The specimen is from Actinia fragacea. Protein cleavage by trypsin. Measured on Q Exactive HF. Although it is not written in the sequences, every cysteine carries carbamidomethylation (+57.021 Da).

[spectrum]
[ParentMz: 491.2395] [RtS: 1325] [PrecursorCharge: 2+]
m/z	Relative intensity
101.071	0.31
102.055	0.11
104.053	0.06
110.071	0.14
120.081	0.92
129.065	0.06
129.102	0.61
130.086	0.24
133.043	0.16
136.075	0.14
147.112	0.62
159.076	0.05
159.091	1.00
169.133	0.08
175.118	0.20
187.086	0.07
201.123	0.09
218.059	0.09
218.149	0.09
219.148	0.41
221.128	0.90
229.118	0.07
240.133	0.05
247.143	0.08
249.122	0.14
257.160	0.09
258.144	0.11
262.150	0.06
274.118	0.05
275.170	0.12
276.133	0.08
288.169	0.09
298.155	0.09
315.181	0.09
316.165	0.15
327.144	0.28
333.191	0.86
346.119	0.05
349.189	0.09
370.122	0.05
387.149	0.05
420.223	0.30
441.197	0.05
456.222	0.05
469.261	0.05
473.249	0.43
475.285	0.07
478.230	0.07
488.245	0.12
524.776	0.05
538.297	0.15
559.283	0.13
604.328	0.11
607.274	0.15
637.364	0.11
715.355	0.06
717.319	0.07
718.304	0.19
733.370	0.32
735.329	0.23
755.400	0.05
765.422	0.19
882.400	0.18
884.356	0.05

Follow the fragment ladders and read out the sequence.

The precursor, m/z 491.2395 with charge state 2+, has neutral mass 980.464 Da.

y series, C-terminal end first, starting from the mass of water plus a proton (19.018):
y1 147.112: +128.094 = K
y2 218.149: +71.037 = A
y3 349.189: +131.040 = M
y4 478.230: +129.041 = E
y5 607.274: +129.044 = E
y6 735.329: +128.055 = Q
y7 882.400: +147.071 = F
Difference between MH+ and the last y ion: 99.07 = V

The spectrum is assigned to VFQEEMAK, calculated mass 980.464 Da.

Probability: 99%
Assigned peaks: imm. Q 101.071, imm. E 102.055, imm. M 104.053, imm. F 120.081, y1-H2O+ 129.102, y1-NH3+ 130.086, y1+ 147.112, y2-NH3+ 201.123, y2+ 218.149, a2+ 219.148, b2+ 247.143, y3+ 349.189, internal-QEE 387.149, y4+ 478.230, y5+ 607.274, y6-H2O+ 717.319, y6-NH3+ 718.304, y6+ 735.329, y7+ 882.400
Likely interfering peptide: GCQVYLSR/2 at m/z 491.74, with y1+ 175.118, b2+ 218.059, y2+ 262.150, b3+ 346.119, y4+ 538.297, y5+ 637.364, y6+ 765.422